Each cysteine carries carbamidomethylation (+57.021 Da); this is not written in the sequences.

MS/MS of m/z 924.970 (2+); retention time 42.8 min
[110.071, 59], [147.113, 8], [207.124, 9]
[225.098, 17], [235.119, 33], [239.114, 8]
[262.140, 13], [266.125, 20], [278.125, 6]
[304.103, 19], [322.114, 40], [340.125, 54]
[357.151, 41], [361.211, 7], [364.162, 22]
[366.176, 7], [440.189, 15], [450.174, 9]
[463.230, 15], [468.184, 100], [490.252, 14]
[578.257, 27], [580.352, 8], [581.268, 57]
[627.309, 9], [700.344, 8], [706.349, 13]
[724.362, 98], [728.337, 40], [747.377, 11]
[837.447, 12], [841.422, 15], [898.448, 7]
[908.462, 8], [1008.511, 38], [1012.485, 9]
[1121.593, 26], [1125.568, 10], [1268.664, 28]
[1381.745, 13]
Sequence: DSHQLFIGNLPHEVDK (99%)
Formula: C82H125N23O26
Calculated monoisotopic mass: 1847.9166 Da
Share of listed intensity explained: 89%
Cleavages seen: 13 of 15
Organism: Homo sapiens
Observed mass: 1847.925 Da
Order not fixed by the main ion series: D1-H3
Fragment ions: imm(H) (110.071); y1 (147.113); internal PH-28 (207.124); internal SH (225.098); internal PH (235.119); y2 (262.140); internal HQ (266.125); b3-18 (322.114); b3 (340.125); y3 (361.211); internal PHE (364.162); internal HEV (366.176); a4 (440.189); b4-18 (450.174); internal PHEV (463.230); b4 (468.184); y4 (490.252); internal PHEVD (578.257); b5 (581.268); y5 (627.309); a6 (700.344); y6-18 (706.349); y6 (724.362); b6 (728.337); y7 (837.447); b7 (841.422); b8 (898.448); y9 (1008.511); b9 (1012.485); y10 (1121.593); b10 (1125.568); y11 (1268.664); y12 (1381.745)

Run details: The sample was taken from Homo sapiens. Sample conditions: clinical group: histologically normal; time: adult; material: kidney; extract: basic reversed-phase peptide fractionation; method: basic reversed-phase fractionation, LTQ Orbitrap Velos; fraction: 09. Fragment ions were generated by HCD.